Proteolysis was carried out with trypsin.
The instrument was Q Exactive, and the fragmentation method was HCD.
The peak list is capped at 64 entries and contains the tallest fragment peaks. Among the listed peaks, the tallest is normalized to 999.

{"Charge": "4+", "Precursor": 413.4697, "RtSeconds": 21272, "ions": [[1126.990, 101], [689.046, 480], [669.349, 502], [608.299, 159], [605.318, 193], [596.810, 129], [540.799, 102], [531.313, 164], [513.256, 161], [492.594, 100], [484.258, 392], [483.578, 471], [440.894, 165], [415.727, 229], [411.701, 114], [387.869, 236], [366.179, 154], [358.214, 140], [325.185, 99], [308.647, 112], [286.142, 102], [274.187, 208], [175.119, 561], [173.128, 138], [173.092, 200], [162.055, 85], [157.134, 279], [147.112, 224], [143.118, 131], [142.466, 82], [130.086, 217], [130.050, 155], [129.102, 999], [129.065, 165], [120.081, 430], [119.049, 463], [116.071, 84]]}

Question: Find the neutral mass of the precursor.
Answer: Neutral mass = 4 × (m/z − 1.00728) = 1649.850 Da.

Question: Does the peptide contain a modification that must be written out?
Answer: No, there is none to report.

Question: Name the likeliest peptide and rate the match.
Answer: LAEQELHDRELAAR
Confidence in the match: near certain, 99%
Runners-up: n/a

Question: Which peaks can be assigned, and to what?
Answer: 175.12 y1 | 358.21 y6^2 | 415.73 y7^2 | 484.26 y8^2 | 540.80 y9^2 | 605.32 y10^2 | 669.35 y11^2 | 513.26 y13^3 | 596.81 y10-NH3^2 | 157.13 a2 | 366.18 internal LHD

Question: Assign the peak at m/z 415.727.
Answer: The signal at m/z 415.727 corresponds to y7^2, namely the last 7 residues (DRELAAR), charge 2+.

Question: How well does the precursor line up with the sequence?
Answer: Computed m/z 413.4694, giving +0.7 ppm error.

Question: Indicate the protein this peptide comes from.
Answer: Uncharacterized protein (TRIADDRAFT_25995, B3RY95, Trichoplax adhaerens), residues 983 to 996.

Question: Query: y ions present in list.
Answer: y1, y6, y7, y8, y9, y10, y11 and y13.